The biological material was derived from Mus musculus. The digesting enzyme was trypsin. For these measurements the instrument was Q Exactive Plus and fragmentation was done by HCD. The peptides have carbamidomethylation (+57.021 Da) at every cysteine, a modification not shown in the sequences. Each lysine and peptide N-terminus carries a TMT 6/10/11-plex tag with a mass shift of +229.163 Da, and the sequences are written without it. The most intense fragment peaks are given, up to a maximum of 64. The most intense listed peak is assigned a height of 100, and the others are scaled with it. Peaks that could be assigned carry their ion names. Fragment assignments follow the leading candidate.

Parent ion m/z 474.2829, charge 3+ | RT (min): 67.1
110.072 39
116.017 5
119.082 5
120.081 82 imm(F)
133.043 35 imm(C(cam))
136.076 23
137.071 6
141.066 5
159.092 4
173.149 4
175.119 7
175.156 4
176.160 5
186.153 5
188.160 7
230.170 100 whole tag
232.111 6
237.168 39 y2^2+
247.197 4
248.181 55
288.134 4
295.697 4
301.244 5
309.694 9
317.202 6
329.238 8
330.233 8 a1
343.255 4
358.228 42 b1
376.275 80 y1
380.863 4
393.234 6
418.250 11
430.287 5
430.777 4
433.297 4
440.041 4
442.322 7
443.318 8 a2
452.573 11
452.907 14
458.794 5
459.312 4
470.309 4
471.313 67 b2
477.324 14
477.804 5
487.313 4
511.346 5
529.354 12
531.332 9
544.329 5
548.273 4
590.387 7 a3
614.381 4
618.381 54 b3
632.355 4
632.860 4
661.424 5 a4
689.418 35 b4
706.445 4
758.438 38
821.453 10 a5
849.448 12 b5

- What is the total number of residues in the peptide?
  Residues: 8.

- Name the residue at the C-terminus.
  Lysine, written K.

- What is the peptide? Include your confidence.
    QLFACVPK, high

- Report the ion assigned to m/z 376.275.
  mz=376.275; ion=y1; description=the last residue (K), charge 1+

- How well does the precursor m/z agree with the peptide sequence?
  Calc. m/z 474.2844, error -3.2 ppm.